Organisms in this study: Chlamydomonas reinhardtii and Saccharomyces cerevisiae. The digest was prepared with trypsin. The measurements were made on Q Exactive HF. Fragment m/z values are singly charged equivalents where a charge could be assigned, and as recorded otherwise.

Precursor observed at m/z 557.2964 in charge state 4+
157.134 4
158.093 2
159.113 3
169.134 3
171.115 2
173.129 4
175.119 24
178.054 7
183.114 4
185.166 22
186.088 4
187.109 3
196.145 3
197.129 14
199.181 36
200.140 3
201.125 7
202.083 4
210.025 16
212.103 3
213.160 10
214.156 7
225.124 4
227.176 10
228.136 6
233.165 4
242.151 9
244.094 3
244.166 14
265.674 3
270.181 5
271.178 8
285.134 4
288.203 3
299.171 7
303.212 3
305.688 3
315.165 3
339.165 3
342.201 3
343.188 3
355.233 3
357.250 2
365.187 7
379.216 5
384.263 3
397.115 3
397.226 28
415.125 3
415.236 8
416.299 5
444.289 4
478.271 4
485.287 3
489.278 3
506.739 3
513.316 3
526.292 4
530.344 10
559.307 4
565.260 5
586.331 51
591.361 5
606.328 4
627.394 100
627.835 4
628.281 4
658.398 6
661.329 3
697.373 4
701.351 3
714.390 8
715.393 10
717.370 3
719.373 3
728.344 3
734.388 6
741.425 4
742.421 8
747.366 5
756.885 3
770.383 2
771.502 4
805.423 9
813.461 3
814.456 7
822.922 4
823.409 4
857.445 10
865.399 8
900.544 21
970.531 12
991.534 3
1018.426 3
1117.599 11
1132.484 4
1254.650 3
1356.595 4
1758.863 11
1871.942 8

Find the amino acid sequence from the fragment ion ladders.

The neutral mass calculated from the precursor m/z 557.2964 and charge 4+ is 2225.156 Da.

Reading the y ions from the C-terminus, with water plus a proton (19.018) as the start:
y1 175.119: +156.101 = R
y2 303.212: +128.093 = K
y3 416.299: +113.087 = L/I
y4 530.344: +114.045 = N
y5 627.394: +97.050 = P
y6 742.421: +115.027 = D
y7 857.445: +115.024 = D
y8 970.531: +113.086 = L/I
y9 1117.599: +147.068 = F
y10 1254.650: +137.051 = H
y ion 1758.863: +504.213 = an open gap
y ion 1871.942: +113.079 = L/I
Gap from the last y ion to MH+: 354.22 = an open gap

In the b series, reading runs from the N-terminus and begins at a proton (1.007):
b2 227.176: +226.169 = a mass that would fit L/I + L/I
b3 355.233: +128.057 = Q

The steps fix <226.169>QL<504.213>HFLDDPNLKR, where a mass stands for residues that they leave open. Mass does not tell L from I, so L stands for either.

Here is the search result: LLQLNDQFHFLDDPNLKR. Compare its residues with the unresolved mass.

Gap 226.169 -> LL (226.168)
Gap 504.213 -> NDQF (504.197)
Its calculated mass is 2225.159 Da, and the precursor gives 2225.156.

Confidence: 99%
Annotated peaks: 175.119 (y1), 303.212 (y2), 416.299 (y3), 530.344 (y4), 265.674 (y4(2+)), 627.394 (y5), 742.421 (y6), 857.445 (y7), 970.531 (y8), 1117.599 (y9), 559.307 (y9(2+)), 1254.650 (y10), 627.835 (y10(2+)), 822.922 (y13(2+)), 1758.863 (y14), 1871.942 (y15), 227.176 (b2), 355.233 (b3), 158.093 (y1-NH3), 200.140 (y3-NH3(2+)), 513.316 (y4-NH3), 305.688 (y5-NH3(2+)), 756.885 (y12-NH3(2+)), 199.181 (a2)